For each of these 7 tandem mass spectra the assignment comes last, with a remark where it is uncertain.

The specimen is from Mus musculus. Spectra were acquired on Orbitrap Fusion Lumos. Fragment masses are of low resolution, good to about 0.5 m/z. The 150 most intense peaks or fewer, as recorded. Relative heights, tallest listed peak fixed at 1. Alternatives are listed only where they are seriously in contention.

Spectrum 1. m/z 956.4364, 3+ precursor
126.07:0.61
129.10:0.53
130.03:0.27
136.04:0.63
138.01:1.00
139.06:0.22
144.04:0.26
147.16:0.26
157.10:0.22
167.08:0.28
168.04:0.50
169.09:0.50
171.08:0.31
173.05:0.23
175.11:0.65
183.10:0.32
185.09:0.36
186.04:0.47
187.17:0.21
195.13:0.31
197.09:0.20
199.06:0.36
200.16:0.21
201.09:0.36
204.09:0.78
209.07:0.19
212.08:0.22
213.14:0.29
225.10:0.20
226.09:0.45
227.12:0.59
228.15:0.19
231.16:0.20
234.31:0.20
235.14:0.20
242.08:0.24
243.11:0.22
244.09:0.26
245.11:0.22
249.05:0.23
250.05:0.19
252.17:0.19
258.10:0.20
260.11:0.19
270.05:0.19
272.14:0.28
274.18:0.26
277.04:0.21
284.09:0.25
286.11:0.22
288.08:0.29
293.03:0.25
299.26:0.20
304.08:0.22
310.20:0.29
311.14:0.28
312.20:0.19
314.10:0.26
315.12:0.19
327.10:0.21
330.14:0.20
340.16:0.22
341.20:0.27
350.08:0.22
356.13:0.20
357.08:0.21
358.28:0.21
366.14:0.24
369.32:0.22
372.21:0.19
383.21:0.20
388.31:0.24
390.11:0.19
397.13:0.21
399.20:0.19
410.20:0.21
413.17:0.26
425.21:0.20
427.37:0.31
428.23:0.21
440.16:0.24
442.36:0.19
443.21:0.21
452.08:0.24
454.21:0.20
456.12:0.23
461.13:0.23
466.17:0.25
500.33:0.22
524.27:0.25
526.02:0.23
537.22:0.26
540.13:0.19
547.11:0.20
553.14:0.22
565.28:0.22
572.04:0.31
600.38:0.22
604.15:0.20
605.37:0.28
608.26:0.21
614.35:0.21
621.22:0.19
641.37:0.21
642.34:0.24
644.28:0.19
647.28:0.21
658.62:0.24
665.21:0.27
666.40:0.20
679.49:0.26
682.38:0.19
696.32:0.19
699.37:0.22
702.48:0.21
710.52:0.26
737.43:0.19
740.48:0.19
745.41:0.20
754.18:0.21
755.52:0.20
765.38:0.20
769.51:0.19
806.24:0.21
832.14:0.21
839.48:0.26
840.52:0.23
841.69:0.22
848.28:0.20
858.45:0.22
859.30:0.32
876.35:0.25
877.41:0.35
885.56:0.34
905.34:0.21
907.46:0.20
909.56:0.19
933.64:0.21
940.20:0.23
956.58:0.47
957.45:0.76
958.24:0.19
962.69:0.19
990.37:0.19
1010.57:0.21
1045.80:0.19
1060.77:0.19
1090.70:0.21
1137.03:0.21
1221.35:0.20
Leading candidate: unknown

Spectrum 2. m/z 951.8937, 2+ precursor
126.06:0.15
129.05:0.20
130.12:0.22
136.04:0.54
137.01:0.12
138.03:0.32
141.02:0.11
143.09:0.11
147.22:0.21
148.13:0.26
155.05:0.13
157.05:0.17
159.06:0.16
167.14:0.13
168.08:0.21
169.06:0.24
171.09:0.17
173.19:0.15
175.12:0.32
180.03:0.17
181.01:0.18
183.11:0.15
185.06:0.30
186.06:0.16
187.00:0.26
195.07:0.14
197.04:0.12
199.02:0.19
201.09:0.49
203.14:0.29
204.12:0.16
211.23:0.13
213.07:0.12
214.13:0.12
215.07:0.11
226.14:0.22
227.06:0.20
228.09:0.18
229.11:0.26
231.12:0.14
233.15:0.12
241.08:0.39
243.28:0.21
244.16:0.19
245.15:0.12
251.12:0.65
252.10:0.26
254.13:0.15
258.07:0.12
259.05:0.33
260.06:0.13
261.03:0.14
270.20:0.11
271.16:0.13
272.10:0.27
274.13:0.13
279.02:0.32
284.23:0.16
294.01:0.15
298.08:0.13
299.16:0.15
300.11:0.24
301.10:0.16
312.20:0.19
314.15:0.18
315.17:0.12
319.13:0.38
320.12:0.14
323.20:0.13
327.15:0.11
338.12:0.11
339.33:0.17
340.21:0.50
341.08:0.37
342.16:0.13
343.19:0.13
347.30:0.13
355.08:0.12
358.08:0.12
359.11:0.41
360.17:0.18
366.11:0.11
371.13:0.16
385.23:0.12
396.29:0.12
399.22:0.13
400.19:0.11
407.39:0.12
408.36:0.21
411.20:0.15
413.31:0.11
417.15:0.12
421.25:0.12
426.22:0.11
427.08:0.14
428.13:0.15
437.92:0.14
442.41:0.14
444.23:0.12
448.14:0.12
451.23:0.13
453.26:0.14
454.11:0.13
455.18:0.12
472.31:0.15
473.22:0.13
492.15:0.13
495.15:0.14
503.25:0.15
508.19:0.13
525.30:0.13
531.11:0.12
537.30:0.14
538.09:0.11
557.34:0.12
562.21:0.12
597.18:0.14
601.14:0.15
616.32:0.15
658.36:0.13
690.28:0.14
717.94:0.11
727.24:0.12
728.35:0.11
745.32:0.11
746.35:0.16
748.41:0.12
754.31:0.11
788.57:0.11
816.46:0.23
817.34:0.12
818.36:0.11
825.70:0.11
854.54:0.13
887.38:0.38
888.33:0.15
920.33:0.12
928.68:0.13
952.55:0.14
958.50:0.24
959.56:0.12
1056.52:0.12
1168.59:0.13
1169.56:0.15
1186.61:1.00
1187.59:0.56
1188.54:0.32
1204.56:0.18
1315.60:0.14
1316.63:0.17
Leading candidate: DSSSLEPMAAAELS[+79.9663]DSGR
P(correct): 0.80
Could also be: DSSSLEPMAAAELSDS[+79.9663]GR 0.20
Species: Mus musculus
Matched peaks, taking the likeliest candidate: 175.12 -> y1 or a2; 185.06 -> b2-H2O; 203.14 -> b2; 272.10 -> b3-H2O; 319.13 -> y3; 359.11 -> b4-H2O; 472.31 -> b5-H2O; 503.25 -> y5-H3PO4; 601.14 -> y5; 616.32 -> y6-H3PO4; 745.32 -> y7-H3PO4; 816.46 -> y8-H3PO4; 817.34 -> y8-H3PO4+i; 887.38 -> y9-H3PO4; 888.33 -> y9-H3PO4+i; 958.50 -> y10-H3PO4; 959.56 -> y10-H3PO4+i; 1056.52 -> y10; 1186.61 -> y12-H3PO4; 1315.60 -> y13-H3PO4

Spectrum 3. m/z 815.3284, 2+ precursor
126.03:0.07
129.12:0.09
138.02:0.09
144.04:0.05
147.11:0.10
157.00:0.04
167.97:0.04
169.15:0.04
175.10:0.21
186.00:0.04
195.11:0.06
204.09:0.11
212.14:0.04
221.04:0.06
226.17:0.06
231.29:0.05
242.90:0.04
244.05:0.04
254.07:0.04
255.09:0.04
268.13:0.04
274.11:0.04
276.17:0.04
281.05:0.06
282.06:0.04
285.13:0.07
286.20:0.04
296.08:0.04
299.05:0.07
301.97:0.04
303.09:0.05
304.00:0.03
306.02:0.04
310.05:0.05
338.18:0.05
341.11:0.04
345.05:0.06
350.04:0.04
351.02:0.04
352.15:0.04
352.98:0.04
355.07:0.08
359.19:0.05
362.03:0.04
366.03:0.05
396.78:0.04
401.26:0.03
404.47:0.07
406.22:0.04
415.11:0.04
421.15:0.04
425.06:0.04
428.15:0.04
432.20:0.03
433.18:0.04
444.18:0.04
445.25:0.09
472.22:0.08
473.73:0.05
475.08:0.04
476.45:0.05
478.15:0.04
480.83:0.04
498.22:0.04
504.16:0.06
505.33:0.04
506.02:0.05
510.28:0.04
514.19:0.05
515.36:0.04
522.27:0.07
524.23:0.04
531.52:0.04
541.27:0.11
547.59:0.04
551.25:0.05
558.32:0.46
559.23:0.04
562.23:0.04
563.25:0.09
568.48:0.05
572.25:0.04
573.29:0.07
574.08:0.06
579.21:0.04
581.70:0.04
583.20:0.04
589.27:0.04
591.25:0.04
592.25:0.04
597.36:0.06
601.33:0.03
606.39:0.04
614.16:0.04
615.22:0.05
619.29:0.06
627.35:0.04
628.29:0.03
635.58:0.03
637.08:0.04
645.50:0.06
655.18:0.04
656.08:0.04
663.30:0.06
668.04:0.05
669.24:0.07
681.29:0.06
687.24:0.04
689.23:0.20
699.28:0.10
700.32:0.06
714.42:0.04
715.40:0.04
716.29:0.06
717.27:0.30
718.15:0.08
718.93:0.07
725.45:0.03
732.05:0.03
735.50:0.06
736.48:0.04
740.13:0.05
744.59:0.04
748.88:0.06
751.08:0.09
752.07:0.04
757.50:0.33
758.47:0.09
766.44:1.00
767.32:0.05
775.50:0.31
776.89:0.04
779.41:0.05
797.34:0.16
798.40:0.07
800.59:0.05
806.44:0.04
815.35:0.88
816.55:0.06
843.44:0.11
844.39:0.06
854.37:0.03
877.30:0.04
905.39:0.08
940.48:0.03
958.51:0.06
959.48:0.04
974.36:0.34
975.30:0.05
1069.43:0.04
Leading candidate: SSGGREDSES[+79.9663]PGTQR
P(correct): 0.85
Could also be: SSGGREDS[+79.9663]ESPGTQR 0.10
PTMs: phosphorylation on S10
Explained intensity: 28%
Backbone bonds with an ion: 5 of 14
Species: Mus musculus
Matched peaks, taking the likeliest candidate: 147.11 -> a2; 175.10 -> b2 or y1; 204.09 -> a3; 445.25 -> b5; 541.27 -> y5-NH3; 558.32 -> y5; 559.23 -> y5+i; 627.35 -> y6-H3PO4; 689.23 -> b7; 766.44 -> precursor-H3PO4^2; 843.44 -> y8-H3PO4; 844.39 -> y8-H3PO4+i; 854.37 -> y7; 905.39 -> b9; 958.51 -> y9-H3PO4; 959.48 -> y9-H3PO4+i; 974.36 -> b10-H3PO4; 975.30 -> b10-H3PO4+i

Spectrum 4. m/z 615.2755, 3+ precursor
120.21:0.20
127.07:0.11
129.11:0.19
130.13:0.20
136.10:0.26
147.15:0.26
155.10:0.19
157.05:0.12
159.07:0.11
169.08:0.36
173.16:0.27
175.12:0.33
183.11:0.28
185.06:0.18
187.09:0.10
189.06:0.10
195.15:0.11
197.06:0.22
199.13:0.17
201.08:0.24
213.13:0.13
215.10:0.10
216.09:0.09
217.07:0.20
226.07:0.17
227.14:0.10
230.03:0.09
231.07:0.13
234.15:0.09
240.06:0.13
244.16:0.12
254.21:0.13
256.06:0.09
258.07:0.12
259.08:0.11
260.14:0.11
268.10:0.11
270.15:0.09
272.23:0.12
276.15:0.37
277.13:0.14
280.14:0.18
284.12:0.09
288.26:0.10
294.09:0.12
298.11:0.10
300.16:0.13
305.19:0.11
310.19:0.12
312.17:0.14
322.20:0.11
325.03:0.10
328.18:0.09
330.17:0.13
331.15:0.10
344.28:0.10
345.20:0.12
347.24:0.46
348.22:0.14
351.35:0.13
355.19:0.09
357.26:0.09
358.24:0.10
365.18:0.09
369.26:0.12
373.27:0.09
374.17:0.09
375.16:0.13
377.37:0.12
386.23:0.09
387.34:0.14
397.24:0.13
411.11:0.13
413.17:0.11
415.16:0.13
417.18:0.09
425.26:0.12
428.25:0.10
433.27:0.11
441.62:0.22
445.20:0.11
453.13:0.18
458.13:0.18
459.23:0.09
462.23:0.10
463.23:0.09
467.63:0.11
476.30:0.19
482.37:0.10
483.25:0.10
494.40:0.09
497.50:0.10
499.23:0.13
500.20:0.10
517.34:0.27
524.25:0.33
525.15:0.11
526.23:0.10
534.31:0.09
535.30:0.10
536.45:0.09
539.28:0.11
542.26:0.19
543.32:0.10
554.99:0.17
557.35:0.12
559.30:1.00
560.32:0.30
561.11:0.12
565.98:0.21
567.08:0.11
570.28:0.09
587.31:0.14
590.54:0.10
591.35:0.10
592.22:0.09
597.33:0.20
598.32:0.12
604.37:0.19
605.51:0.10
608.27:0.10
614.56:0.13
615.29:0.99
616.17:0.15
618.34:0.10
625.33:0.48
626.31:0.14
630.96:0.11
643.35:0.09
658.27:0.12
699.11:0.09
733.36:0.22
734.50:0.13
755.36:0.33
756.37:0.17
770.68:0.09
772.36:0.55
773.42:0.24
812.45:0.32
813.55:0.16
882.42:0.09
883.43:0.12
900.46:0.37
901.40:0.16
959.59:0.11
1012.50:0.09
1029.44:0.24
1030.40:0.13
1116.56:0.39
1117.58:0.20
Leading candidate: no confident match

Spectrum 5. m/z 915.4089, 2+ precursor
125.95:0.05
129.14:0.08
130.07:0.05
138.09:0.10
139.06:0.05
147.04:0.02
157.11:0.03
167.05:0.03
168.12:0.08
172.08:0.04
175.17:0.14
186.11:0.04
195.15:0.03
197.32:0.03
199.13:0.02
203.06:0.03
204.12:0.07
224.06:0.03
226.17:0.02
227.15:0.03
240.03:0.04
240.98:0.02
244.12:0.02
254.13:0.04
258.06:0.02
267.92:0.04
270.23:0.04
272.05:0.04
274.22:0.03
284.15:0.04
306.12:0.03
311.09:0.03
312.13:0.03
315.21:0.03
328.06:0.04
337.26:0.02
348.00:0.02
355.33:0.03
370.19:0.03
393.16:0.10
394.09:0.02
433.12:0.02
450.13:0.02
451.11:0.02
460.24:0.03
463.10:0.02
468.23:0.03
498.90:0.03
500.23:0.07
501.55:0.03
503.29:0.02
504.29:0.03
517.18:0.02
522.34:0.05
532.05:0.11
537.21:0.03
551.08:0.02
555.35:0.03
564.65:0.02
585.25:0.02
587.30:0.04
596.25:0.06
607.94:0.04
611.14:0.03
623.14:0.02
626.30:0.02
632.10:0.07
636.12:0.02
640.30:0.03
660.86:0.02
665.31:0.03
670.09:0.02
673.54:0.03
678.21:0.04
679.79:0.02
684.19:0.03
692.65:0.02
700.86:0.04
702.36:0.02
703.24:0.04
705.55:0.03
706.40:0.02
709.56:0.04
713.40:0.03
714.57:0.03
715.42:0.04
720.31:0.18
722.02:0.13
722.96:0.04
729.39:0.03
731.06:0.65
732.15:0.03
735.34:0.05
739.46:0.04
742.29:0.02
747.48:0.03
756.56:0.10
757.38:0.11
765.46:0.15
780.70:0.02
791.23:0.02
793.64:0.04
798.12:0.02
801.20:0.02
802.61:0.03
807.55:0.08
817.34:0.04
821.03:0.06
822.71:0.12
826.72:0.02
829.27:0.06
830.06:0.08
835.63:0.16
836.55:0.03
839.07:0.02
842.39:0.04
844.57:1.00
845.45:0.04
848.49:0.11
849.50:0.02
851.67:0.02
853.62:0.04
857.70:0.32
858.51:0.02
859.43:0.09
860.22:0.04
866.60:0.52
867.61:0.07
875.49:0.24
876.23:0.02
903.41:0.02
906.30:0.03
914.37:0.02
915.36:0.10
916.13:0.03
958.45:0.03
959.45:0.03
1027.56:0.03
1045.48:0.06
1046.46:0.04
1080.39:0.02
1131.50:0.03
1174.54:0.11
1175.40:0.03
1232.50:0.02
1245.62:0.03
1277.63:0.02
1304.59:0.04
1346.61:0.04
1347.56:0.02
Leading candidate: TTS[+79.9663]PTAESVRPTESMR
P(correct): 0.95
PTMs: phosphorylation on S3
Explained intensity: 28%
Backbone bonds with an ion: 7 of 15
Species: Mus musculus
Matched peaks: 175.17 -> y1 or a2; 203.06 -> b2; 272.05 -> b3-H3PO4; 306.12 -> y2; 370.19 -> b3; 393.16 -> y3; 394.09 -> y3+i; 522.34 -> y4; 532.05 -> y9^2; 720.31 -> y6; 722.02 -> y13-H2O^2; 731.06 -> y13^2; 757.38 -> b8-H3PO4; 765.46 -> y14-H3PO4^2; 859.43 -> y7-NH3; 866.60 -> precursor-H3PO4^2; 1174.54 -> y10-NH3; 1175.40 -> y10-NH3+i

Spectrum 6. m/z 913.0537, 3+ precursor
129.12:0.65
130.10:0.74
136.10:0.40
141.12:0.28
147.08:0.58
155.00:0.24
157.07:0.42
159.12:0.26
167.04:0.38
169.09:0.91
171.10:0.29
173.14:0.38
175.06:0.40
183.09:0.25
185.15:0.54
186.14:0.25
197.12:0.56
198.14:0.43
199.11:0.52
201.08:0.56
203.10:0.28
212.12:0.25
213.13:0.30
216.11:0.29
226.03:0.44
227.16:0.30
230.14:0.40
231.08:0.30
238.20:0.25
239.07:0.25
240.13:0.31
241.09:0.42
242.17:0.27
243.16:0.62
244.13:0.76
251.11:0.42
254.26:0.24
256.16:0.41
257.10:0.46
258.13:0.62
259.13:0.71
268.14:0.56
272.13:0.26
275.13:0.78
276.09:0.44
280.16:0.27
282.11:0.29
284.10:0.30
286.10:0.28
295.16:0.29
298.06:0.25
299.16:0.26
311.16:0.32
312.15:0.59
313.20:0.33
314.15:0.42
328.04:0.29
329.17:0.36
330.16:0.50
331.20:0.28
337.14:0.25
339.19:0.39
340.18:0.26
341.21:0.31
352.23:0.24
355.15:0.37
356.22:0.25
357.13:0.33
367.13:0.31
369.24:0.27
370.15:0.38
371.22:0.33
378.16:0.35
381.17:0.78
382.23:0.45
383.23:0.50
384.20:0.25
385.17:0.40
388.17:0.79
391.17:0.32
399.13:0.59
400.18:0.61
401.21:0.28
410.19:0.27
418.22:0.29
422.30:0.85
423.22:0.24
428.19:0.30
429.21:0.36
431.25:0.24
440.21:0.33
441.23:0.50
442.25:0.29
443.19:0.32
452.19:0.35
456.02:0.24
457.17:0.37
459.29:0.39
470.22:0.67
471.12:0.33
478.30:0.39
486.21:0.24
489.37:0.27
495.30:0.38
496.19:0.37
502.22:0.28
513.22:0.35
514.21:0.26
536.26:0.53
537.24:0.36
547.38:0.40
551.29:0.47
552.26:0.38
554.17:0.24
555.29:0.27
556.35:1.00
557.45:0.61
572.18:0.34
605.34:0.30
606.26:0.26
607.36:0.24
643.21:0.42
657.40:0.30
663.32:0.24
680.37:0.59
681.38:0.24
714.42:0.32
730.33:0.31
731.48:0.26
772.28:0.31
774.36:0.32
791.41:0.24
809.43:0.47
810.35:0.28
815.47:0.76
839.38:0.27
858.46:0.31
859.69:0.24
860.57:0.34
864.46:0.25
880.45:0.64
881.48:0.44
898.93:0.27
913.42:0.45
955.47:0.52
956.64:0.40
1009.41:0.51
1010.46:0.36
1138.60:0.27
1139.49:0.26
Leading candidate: TTQSLQDFPVADS[+79.9663]EEEAEEEFQK
P(correct): 0.98
PTMs: phosphorylation on S13
Explained intensity: 14%
Backbone bonds with an ion: 12 of 22
Species: Mus musculus
Matched peaks: 129.12 -> y1-H2O; 147.08 -> y1; 175.06 -> a2; 203.10 -> b2; 275.13 -> y2; 418.22 -> b4; 422.30 -> y3; 423.22 -> y3+i; 551.29 -> y4; 663.32 -> y5-NH3; 680.37 -> y5; 681.38 -> y5+i; 774.36 -> b7; 791.41 -> y6-H2O or b14-H2O^2; 809.43 -> y6; 810.35 -> y6+i; 860.57 -> y14^2; 1009.41 -> y8; 1010.46 -> y8+i; 1138.60 -> y9

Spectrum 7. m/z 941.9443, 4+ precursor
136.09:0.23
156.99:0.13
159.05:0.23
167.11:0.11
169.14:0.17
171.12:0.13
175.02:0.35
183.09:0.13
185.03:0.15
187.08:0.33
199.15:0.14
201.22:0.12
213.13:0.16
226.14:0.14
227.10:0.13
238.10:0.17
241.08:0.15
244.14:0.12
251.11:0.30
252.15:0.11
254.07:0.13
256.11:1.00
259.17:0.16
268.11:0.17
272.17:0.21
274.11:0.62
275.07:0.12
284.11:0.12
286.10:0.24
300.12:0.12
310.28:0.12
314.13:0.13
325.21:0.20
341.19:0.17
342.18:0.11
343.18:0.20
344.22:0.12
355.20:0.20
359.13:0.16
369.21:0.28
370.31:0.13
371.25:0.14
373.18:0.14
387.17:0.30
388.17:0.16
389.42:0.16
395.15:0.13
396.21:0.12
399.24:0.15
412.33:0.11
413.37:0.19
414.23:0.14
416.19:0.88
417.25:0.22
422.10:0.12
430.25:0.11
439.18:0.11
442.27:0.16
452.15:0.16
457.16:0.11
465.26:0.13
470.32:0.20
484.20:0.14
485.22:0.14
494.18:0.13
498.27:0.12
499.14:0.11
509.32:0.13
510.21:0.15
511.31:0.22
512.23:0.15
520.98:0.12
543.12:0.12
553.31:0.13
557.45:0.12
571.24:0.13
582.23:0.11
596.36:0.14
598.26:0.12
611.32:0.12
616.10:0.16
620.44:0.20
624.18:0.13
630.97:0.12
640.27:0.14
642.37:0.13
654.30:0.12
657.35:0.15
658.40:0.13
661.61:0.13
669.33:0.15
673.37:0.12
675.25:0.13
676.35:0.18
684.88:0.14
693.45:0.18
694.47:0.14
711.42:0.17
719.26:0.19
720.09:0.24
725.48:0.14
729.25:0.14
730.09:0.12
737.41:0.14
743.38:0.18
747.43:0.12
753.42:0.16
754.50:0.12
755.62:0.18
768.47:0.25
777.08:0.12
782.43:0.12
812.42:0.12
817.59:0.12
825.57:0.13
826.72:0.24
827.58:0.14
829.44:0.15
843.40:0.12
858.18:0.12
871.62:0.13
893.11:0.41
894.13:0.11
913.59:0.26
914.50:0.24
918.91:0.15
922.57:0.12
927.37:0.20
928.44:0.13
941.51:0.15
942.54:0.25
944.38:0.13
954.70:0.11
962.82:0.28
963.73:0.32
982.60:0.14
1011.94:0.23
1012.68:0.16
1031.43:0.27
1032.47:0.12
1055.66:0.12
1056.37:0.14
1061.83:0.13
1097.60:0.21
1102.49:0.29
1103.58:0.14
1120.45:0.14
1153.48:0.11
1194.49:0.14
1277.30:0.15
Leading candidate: SSVLPSALTTSAPSSAVSVVSSVDPTHASDTGGES[+79.9663]PGSR
P(correct): 0.95
PTMs: phosphorylation on S35
Explained intensity: 23%
Backbone bonds with an ion: 7 of 38
Species: Mus musculus
Matched peaks: 156.99 -> b2-H2O or y1-H2O; 175.02 -> b2 or y1; 244.14 -> y2-H2O; 256.11 -> b3-H2O; 274.11 -> b3; 369.21 -> b4-H2O; 387.17 -> b4; 416.19 -> y4; 417.25 -> y4+i; 484.20 -> b5; 485.22 -> y5-H3PO4; 553.31 -> b6-H2O; 571.24 -> b6; 927.37 -> y9; 928.44 -> y9+i; 944.38 -> y10-H3PO4; 1011.94 -> y20^2; 1031.43 -> y11-H3PO4; 1032.47 -> y11-H3PO4+i; 1102.49 -> y12-H3PO4; 1103.58 -> y12-H3PO4+i